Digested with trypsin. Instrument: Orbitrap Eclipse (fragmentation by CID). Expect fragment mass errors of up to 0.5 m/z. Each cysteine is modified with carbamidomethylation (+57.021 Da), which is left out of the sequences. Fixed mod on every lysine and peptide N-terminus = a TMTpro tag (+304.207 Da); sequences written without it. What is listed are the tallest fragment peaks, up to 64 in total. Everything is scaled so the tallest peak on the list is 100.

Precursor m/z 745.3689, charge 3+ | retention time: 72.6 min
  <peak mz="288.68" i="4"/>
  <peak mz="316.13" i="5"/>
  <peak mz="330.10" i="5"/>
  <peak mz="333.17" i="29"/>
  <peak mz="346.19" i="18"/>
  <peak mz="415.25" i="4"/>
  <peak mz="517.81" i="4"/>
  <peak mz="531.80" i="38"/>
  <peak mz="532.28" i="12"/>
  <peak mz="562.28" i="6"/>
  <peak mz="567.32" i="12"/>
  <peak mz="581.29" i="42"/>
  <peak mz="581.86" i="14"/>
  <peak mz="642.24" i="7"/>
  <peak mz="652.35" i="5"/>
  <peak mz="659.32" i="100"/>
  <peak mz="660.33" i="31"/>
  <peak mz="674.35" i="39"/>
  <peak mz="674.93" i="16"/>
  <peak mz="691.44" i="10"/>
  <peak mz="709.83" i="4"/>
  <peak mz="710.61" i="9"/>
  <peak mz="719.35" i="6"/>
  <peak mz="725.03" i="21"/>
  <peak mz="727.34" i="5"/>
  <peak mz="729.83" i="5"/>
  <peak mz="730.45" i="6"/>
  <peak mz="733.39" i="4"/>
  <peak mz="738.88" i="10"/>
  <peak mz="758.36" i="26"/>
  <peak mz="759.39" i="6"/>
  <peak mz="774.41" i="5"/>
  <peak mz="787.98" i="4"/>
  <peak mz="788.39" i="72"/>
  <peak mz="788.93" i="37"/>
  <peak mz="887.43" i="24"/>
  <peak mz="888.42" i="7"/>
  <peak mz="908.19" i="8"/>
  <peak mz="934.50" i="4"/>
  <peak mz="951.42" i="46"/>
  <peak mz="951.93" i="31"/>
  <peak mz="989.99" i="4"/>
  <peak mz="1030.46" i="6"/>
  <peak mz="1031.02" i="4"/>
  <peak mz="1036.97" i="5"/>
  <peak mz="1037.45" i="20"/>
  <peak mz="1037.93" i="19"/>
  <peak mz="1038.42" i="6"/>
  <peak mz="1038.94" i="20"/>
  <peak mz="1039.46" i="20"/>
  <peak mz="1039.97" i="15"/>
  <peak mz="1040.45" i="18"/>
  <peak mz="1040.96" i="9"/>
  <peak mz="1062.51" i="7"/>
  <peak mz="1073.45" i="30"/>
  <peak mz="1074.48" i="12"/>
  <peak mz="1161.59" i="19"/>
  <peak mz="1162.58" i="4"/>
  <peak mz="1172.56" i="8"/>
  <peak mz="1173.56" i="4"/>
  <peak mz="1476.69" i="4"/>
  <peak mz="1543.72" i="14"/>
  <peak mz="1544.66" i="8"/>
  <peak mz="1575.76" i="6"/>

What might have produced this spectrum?
RDDGWQVWEVPGGDGTR (confidence 99%)

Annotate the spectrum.
y(3)	333.17
y(6)	562.28
y(7)	659.32
y(7)^2	330.10
y(8)	758.36
y(10)	1073.45
y(11)	1172.56
y(14)	1543.72
b(2)^2	288.68
b(3)	691.44
b(3)^2	346.19
b(5)	934.50
b(6)	1062.51
b(6)^2	531.80
b(7)	1161.59
b(7)^2	581.29
b(8)^2	674.35
b(9)	1476.69
b(9)^2	738.88
b(10)	1575.76
b(10)^2	788.39
b(14)^2	951.42
b(16)^2	1030.46
y(3)-17	316.13
b(9)-18^2	729.83
y(9) or y(16)^2	887.43
y(7) M+1	660.33
y(8) M+1	759.39
y(10) M+1	1074.48
b(7) M+1	1162.58
y(11) M+1	1173.56
y(14) M+1	1544.66

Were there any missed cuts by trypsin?
Uncut after R1; total 1.

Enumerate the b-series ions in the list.
b2, b3, b5, b6, b7, b8, b9, b10, b14 and b16.

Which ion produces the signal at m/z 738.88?
The m/z 738.88 peak is b(9)^2, meaning the first 9 residues (RDDGWQVWE), charge 2+.

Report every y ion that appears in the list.
y3, y6, y7, y8, y10, y11 and y14.